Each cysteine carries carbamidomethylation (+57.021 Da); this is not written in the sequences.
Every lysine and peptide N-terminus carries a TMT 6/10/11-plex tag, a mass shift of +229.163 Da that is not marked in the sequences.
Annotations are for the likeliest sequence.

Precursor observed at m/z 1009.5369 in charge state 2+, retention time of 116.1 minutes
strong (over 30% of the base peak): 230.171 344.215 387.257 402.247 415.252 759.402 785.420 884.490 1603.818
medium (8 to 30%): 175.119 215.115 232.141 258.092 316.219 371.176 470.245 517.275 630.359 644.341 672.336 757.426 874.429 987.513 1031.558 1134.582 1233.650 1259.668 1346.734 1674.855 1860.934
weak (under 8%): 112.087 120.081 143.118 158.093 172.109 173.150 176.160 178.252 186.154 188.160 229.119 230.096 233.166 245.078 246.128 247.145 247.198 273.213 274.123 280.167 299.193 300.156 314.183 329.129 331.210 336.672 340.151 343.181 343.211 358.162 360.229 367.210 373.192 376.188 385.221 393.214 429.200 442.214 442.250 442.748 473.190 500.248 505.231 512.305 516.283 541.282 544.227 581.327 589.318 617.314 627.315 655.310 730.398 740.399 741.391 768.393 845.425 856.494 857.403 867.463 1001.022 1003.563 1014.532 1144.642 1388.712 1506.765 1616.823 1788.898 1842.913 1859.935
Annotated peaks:
mz,ion
175.119,y1 +R
232.141,y2 +G
331.210,y3 +V
402.247,y4 +A
517.275,y5 +D
630.359,y6 +I
759.402,y7 +E
874.429,y8 +D
987.513,y9 +I
1134.582,y10 +F
1233.650,y11 +V
1346.734,y12 +I
1506.765,y13 +C
1603.818,y14 +P
1674.855,y15 +A
344.215,b1 +N
415.252,b2 +A
512.305,b3 +P
672.336,b4 +C
785.420,b5 +I
884.490,b6 +V
1031.558,b7 +F
1144.642,b8 +I
1259.668,b9 +D
1388.712,b10 +E
1616.823,b12 +ID
158.093,y1-NH3
215.115,y2-NH3
314.183,y3-NH3
385.221,y4-NH3
500.248,y5-NH3
741.391,y7-H2O
857.403,y8-NH3
655.310,b4-NH3
768.393,b5-NH3
867.463,b6-NH3
1014.532,b7-NH3
316.219,a1
387.257,a2
644.341,a4
757.426,a5
856.494,a6
1003.563,a7
1001.022,p-NH3^2
229.119,internal ID
230.096,internal PC-CO
245.078,internal DE
246.128,internal CI-CO
247.145,internal VF
258.092,internal PC
274.123,internal CI
300.156,internal IDA
329.129,internal APC
340.151,internal IDE-H2O
358.162,internal IDE
360.229,internal IVF
371.176,internal PCI
373.192,internal CIV
376.188,internal FID
429.200,internal EIDA
442.214,internal APCI
470.245,internal PCIV
473.190,internal DEID
505.231,internal FIDE
617.314,internal PCIVF
730.398,internal PCIVFI
112.087,imm. R-NH3
120.081,imm. F
230.171,tag ion
Peptide matches:
* NAPCIVFIDEIDAVGR: very high
PTMs: only the fixed ones
Elemental formula: C86[13C]4H145N22[15N]O27S
Precursor mass error: +4.3 ppm
Intensity explained: 89%
Backbone bonds with an ion: 15 of 15
Source protein: ATP-dependent zinc metalloprotease FtsH (ftsH, B8FZD0)
Protein positions: 248-263
Organism: Desulfitobacterium hafniense
Precursor neutral mass: 2017.059 Da
Residues the ladder does not order: none

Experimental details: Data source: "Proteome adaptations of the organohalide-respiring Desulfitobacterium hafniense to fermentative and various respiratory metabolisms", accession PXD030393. The sample was taken from Desulfitobacterium hafniense DCB-2. Experimental condition: strain: DCB-2; material: cells; extract: OFF-Gel peptide fraction; fraction: 01. The enzyme used for digestion was trypsin. These are HCD spectra acquired on Orbitrap Fusion Lumos.